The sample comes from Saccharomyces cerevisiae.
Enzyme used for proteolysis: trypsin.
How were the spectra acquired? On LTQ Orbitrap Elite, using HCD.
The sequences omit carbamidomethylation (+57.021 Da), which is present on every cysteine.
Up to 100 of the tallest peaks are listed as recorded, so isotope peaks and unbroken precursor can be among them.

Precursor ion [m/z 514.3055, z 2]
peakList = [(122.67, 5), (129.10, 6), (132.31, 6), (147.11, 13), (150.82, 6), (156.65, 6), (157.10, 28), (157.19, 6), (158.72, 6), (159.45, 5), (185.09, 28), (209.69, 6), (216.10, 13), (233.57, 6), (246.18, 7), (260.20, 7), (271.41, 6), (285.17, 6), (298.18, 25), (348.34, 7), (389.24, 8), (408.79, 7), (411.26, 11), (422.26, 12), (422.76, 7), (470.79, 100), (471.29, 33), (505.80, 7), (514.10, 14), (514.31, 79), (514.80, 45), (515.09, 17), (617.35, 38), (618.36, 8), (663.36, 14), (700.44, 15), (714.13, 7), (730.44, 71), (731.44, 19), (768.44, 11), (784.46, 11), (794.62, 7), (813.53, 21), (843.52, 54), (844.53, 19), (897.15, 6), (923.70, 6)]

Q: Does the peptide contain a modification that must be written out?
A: Affirmative: succinylation on K5.

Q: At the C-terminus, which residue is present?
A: Lysine, K.

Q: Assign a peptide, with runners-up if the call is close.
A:
1. SPIIK[+100.0160]ELK, 99%

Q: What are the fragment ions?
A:
y1	147.11
y2	260.20
y3	389.24
y4	617.35
y5	730.44
y6	843.52
y6(2+)	422.26
y7(2+)	470.79
b2	185.09
b3	298.18
b4	411.26
y1-18	129.10
a2	157.10
prec(2+)	514.31
y7(2+) iso1	471.29
prec(2+) iso1	514.80
y4 iso1	618.36
y5 iso1	731.44

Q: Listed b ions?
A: b2, b3 and b4.

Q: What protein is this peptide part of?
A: ATP-dependent molecular chaperone HSC82 (HSC82, P15108), residues 615 to 622; the same sequence is also encoded elsewhere (other genes: 1).